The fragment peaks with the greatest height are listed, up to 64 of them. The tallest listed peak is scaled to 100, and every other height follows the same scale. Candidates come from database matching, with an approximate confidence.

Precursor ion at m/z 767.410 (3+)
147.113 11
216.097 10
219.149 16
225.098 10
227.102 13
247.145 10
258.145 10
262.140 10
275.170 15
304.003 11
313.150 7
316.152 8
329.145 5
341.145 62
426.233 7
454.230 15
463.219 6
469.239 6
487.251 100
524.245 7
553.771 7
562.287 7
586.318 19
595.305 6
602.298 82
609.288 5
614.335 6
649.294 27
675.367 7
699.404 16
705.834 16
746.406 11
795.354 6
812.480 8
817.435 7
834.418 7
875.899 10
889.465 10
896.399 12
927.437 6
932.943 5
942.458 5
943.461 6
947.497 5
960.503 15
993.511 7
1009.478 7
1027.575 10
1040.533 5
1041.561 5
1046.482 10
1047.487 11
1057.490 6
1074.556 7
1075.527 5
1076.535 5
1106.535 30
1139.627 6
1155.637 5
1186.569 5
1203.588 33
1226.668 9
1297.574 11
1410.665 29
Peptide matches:
1. FVSEVLAAQEAQSQLLVPDQK (confidence 99%)
Modifications: none
Explained intensity: 41%
Source protein: phosphoinositide 5-phosphatase (OCRL, A0AAA9U0Y4)
Residues: 107-127
Neutral mass: 2299.208 Da
Peak identities: y1 147.113, y2 275.170, y4 487.251, y5 586.318, y6 699.404, y7 812.480, y9 1027.575, y10 1155.637, y11 1226.668, b2 247.145, b4 463.219, b5 562.287, b6 675.367, b7 746.406, b8 817.435, b10 1074.556, y2-NH3 258.145, y4-H2O 469.239, a2 219.149, int(VSE) 316.152, int(AQE) 329.145, int(PDQ) 341.145

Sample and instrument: The sample under study is from Bos taurus. Conditions of this sample: material: testes parenchyma. The proteins had been digested by trypsin. Acquired on Q Exactive with HCD.